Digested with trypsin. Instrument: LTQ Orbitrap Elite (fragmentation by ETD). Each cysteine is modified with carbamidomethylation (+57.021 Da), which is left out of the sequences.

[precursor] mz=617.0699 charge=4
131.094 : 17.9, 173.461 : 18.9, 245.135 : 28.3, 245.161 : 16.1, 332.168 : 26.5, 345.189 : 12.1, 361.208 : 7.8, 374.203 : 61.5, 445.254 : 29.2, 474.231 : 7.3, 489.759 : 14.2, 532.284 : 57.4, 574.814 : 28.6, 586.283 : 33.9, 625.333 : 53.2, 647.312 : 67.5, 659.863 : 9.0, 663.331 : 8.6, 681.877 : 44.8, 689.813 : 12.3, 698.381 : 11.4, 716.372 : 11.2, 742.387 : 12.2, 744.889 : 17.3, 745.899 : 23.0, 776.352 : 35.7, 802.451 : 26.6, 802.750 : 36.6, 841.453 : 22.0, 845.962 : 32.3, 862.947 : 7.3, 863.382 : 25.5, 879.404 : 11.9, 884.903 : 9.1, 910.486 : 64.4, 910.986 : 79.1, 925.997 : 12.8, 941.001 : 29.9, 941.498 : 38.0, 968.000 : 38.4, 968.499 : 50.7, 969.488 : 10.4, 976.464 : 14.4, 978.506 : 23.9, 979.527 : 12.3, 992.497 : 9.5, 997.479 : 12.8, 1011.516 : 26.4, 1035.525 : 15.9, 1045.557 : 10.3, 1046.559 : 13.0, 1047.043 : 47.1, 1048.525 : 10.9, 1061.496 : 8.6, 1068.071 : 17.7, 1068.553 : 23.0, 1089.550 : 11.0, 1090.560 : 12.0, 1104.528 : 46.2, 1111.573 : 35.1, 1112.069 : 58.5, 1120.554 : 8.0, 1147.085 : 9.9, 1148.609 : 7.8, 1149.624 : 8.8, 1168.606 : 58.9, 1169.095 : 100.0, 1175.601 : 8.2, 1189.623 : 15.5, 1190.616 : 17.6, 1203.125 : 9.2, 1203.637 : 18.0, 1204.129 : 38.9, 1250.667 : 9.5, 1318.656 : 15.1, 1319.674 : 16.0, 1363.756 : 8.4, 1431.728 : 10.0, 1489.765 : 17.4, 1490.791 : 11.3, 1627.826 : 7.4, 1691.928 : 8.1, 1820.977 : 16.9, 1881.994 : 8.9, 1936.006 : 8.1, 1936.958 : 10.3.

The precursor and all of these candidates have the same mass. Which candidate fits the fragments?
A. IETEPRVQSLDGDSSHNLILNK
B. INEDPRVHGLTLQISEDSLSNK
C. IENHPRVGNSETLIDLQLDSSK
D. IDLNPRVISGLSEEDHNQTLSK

B. Matched c and z ions by option: 5 for A, 39 for B, 5 for C and 3 for D.

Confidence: 0.99
Peak identities:
y6 663.331
y8 879.404
y10 1120.554
z1 131.094
z2 245.135
z3 332.168
z4 445.254
z5 532.284
z6 647.312
z7 776.352
z8 863.382
z9 976.464
z10 1104.528
z12 1318.656
z13 1431.728
z13++ 716.372
z14++ 744.889
z16++ 862.947
z17++ 941.001
z19++ 1047.043
c2 245.161
c3 374.203
c5 586.283
c6 742.387
c7 841.453
c8 978.506
c8++ 489.759
c9 1035.525
c10 1148.609
c10++ 574.814
c11++ 625.333
c12++ 681.877
c13 1490.791
c13++ 745.899
c14++ 802.451
c15++ 845.962
c16++ 910.486
c17++ 968.000
c18++ 1011.516
c19++ 1068.071
c20++ 1111.573
c21++ 1168.606
z12+H 1319.674
z14+H 1489.765
z17+H 1881.994
c16++ 13C 910.986
z17++ 13C 941.498
c17++ 13C 968.499
c20++ 13C 1112.069